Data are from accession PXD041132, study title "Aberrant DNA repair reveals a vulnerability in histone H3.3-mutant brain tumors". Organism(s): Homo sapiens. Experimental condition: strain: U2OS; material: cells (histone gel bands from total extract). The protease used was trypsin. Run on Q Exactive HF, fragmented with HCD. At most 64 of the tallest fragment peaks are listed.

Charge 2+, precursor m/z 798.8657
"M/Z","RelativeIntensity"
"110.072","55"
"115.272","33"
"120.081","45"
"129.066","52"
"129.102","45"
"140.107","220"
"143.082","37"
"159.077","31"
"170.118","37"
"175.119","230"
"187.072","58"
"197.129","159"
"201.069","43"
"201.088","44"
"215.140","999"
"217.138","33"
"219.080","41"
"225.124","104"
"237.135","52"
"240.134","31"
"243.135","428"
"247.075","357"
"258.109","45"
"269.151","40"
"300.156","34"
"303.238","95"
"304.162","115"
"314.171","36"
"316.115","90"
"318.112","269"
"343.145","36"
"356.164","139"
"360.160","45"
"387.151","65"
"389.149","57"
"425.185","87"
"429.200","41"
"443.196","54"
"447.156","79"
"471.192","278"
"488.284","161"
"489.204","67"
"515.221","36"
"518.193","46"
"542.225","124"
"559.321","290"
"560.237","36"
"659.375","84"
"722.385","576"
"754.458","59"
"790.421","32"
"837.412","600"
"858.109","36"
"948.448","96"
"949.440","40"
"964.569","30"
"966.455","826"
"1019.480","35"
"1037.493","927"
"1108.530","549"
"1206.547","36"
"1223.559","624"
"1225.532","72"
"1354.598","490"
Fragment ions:
y(1): 175.119
y(2): 304.162
y(3): 488.284
y(4): 559.321
y(5): 722.385
y(6): 837.412
y(7): 966.455
y(8): 1037.493
y(9): 1108.530
y(10): 1223.559
y(11): 1354.598
b(2): 243.135
b(4): 489.204
b(5): 560.237
y(7)-H2O: 948.448
y(8)-H2O: 1019.480
b(2)-H2O: 225.124
b(3)-H2O: 356.164
b(4)-H2O: 471.192
b(5)-H2O: 542.225
a(2): 215.140
internal AA: 143.082
internal DA-CO: 159.077
internal DA: 187.072
internal AE: 201.088
internal MD-CO: 219.080
internal MD: 247.075
internal DAA: 258.109
internal K(prop)E: 314.171
internal AED: 316.115
internal MDA: 318.112
internal IMD: 360.160
internal DAAE: 387.151
internal MDAA: 389.149
Best candidate: EIMDAAEDYAK(prop)ER
Confidence: very likely
Calculated monoisotopic mass: 1595.7137 Da; Precursor error: +1.9 ppm; Matched intensity: 84%; Protein match: Aspartate--tRNA ligase, cytoplasmic (DARS1, P14868); Species: Homo sapiens; Precursor neutral mass: 1595.717 Da; Stretches of unproven order: E1-I2